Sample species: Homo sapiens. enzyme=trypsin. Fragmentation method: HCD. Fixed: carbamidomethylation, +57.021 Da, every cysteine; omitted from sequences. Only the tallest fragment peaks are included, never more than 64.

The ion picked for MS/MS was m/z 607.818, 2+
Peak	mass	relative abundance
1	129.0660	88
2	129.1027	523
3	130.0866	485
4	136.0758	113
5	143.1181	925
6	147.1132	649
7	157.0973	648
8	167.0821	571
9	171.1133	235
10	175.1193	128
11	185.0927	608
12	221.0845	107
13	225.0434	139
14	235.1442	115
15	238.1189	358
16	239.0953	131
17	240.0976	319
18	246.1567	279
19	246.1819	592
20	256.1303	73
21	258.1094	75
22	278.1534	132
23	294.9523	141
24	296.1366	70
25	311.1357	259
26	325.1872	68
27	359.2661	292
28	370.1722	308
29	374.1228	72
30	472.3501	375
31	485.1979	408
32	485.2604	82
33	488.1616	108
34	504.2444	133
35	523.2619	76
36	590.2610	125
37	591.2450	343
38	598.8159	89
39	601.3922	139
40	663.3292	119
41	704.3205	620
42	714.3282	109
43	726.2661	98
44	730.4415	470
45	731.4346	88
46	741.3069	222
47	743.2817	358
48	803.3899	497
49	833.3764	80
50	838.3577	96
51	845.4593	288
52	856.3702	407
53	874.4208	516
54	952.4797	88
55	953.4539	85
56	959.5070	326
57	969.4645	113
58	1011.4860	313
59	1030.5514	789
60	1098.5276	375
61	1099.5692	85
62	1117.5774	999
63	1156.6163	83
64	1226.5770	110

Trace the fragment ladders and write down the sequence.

The precursor sits at m/z 607.818 with charge 2+, so the neutral mass is 1213.621 Da.

From the C-terminus, the y series, with water plus one proton (19.018) as its origin:
y1 147.1132: +128.0954 = K
y2 246.1819: +99.0687 = V
y3 359.2661: +113.0842 = L/I
y4 472.3501: +113.0840 = L/I
y5 601.3922: +129.0421 = E
y6 730.4415: +129.0493 = maybe E
y7 845.4593: +115.0178 = D
y8 959.5070: +114.0477 = N
y9 1030.5514: +71.0444 = A
y10 1117.5774: +87.0260 = S
Difference between MH+ and the last y ion: 97.05 = P

Reading the b ions from the N-terminus, with a proton (1.007) as the start:
b2 185.0927: +184.0854 = possibly P + S (order not shown)
b3 256.1303: +71.0376 = A
b4 370.1722: +114.0419 = N
b5 485.1979: +115.0257 = D
b7 743.2817: +258.0838 = maybe E + E
b8 856.3702: +113.0885 = L/I
b9 969.4645: +113.0943 = L/I
From the last b ion to the whole peptide (MH+, less water): 227.15 = possibly A + R, or K + V (order not shown)

So far the sequence reads PSAND[gap 129.0493]ELLVK, with masses in place of the unread parts. L = Leu or Ile.

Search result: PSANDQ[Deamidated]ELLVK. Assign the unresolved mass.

Q[Deamidated] weighs 129.043, for the gap of 129.0493.
The peptide's calculated mass is 1213.619 Da.

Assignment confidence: 99%
Assignments: 1117.5774: y10, 1030.5514: y9, 147.1132: y1, 157.0973: a2, 185.0927: b2, 246.1819: y2, 167.0821: b2-H2O, 129.1027: y1-H2O, 130.0866: y1-NH3, 730.4415: y6, 485.1979: b5, 856.3702: b8, 472.3501: y4, 238.1189: b3-H2O, 743.2817: b7, 959.5070: y8, 370.1722: b4, 359.2661: y3, 845.4593: y7, 601.3922: y5, 969.4645: b9, 488.1616: NDQ[Deamidated]E internal, 726.2661: b7-NH3, 838.3577: b8-H2O, 598.8159: prec-H2O(2+), 1099.5692: y10-H2O, 485.2604: Q[Deamidated]ELL internal, 256.1303: b3, 374.1228: DQ[Deamidated]E internal